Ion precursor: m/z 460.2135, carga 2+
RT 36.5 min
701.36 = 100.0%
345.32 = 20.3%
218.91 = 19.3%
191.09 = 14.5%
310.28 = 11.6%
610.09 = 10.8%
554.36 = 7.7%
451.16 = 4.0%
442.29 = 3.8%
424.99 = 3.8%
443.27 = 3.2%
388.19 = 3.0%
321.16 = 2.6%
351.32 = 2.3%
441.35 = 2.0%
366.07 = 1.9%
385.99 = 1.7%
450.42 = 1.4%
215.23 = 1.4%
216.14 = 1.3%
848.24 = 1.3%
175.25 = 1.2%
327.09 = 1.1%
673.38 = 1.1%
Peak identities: y2 at 310.28, y3 at 424.99, y4 at 554.36, y5 at 701.36, y5++ at 351.32, b2 at 218.91, b5 at 610.09, a2 at 191.09, parent-H2O++ at 451.16
Interpretation: AFFEDYK
Chance of being right: 0.99
PTMs: none
Chemical formula: C45H58N8O13
Error: +0.1 ppm
Explained intensity: 79%
Protein: L-ascorbate peroxidase 1, cytosolic (APX1, Q10N21)
Residues: 230-236
Species: Oryza sativa

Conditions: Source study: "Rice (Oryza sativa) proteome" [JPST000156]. Sample species: Oryza sativa. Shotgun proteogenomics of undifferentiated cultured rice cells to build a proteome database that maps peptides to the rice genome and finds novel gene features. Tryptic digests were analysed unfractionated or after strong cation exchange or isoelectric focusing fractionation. Experimental condition: material: undifferentiated cultured cells; extract: tryptic digest; fraction: SCX flow-through. Digestion: trypsin. The mass spectrometer used was LTQ Orbitrap, with CID as the fragmentation method. MS2 resolution: low (0.5 m/z tolerance).